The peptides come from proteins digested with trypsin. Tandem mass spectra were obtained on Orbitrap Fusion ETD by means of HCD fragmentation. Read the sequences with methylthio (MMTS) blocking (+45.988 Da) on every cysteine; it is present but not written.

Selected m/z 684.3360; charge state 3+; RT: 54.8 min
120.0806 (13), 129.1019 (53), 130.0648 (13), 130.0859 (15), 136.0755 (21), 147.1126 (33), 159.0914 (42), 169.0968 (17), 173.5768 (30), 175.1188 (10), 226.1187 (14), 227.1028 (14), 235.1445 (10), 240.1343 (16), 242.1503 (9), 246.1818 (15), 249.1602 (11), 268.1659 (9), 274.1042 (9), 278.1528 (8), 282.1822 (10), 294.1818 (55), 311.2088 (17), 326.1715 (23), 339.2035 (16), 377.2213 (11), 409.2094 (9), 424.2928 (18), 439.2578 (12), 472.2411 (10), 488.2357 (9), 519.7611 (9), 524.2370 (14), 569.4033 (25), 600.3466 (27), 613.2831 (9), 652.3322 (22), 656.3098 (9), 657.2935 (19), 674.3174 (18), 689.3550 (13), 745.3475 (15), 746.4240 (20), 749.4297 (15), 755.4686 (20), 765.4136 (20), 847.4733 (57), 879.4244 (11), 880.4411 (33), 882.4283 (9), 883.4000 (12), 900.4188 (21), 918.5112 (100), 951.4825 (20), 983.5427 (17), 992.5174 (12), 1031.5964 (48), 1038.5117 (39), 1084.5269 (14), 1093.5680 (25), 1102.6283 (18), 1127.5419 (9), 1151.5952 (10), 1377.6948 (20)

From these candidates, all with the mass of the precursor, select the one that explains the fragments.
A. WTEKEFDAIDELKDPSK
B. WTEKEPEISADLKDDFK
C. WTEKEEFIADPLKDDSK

Candidate B: WTEKEPEISADLKDDFK. Matched ions (b and y): 5 for A, 16 for B and 5 for C.

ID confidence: high, 99%
Annotated peaks: 120.0806 immonium F; 129.1019 y1-H2O; 130.0859 y1-NH3; 147.1126 y1; 159.0914 immonium W; 274.1042 int(SAD); 294.1818 y2; 409.2094 y3; 472.2411 int(DLKD); 488.2357 int(TEKE); 519.7611 y9^2+; 524.2370 y4; 613.2831 int(PEISAD); 652.3322 y5; 656.3098 b5-H2O; 657.2935 b5-NH3; 674.3174 b5; 689.3550 y12^2+; 765.4136 y6; 879.4244 b15^2+; 880.4411 y7; 900.4188 b7; 951.4825 y8; 1038.5117 y9; 1151.5952 y10; 1377.6948 y12